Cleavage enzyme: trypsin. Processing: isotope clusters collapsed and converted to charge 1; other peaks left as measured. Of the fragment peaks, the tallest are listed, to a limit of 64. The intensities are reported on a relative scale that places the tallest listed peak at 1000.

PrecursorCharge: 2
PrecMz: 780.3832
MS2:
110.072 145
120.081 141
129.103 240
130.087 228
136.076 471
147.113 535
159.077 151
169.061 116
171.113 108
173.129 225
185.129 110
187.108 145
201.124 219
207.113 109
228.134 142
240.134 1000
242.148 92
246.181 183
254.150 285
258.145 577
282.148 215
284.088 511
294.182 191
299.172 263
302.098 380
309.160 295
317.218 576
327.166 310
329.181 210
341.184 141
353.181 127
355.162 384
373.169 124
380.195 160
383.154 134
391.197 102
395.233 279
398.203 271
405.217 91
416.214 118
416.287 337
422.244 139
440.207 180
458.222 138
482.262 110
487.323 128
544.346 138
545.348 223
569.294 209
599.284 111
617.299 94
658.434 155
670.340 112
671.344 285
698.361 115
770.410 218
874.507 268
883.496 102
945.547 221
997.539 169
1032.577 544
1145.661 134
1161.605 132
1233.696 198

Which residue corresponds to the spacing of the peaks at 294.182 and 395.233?
The gap is 101.051, which matches threonine (T), residue mass 101.048.

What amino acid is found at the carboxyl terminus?
Lysine, i.e. K.

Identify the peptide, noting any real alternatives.
EGDVYNLVTSSTFK (secure, 99%)

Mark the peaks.
147.113: y1 | 294.182: y2 | 395.233: y3 | 482.262: y4 | 569.294: y5 | 670.340: y6 | 302.098: b3 | 129.103: y1-H2O | 130.087: y1-NH3 | 169.061: b2-H2O | 284.088: b3-H2O | 383.154: b4-H2O | 159.077: a2 | 391.197: internal YNL | 120.081: Imm-F | 136.076: Imm-Y

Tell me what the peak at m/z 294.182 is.
It is y2 at m/z 294.182: the last 2 residues (FK), charge 1+.

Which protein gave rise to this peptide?
SFRICE_023010 (SFRICE_023010, A0A2H1V4G9, Spodoptera frugiperda), residues 50 to 63; number of other genes with the same peptide: 1.